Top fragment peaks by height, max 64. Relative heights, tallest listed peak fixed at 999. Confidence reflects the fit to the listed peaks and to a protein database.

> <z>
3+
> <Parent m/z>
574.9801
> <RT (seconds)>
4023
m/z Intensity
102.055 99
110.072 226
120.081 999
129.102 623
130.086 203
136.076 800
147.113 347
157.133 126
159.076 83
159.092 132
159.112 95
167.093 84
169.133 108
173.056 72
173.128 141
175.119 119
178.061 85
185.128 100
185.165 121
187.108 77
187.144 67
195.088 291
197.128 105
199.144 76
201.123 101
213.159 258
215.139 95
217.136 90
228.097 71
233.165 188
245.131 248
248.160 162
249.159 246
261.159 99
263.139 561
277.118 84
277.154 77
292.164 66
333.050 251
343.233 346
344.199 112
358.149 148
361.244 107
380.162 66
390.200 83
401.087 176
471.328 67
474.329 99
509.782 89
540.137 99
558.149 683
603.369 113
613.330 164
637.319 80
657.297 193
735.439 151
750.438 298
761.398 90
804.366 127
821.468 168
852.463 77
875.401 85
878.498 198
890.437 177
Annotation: 102.06 imm E; 110.07 imm H; 120.08 imm F; 129.10 y1-18; 130.09 y1-17; 136.08 imm Y; 147.11 y1; 167.09 a2; 195.09 b2; 343.23 y3; 358.15 b3; 471.33 y4; 657.30 b6; 735.44 y6; 804.37 b7; 875.40 b8
Peptide: GHYLGEFALTYKPVK
Conf.: near certain, 99%
Next best: none in contention
PTMs: none
Elemental formula: C83H123N19O21
Calculated monoisotopic mass: 1721.9141 Da
Precursor error: +2.5 ppm
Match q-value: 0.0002
Protein's organism: Drosophila melanogaster
Neutral mass: 1721.918 Da
Specificity: one end was not made by the enzyme

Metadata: Organism(s): Drosophila melanogaster. The peptides result from digestion with trypsin. Instrument used: Q Exactive. Fragmentation used: HCD.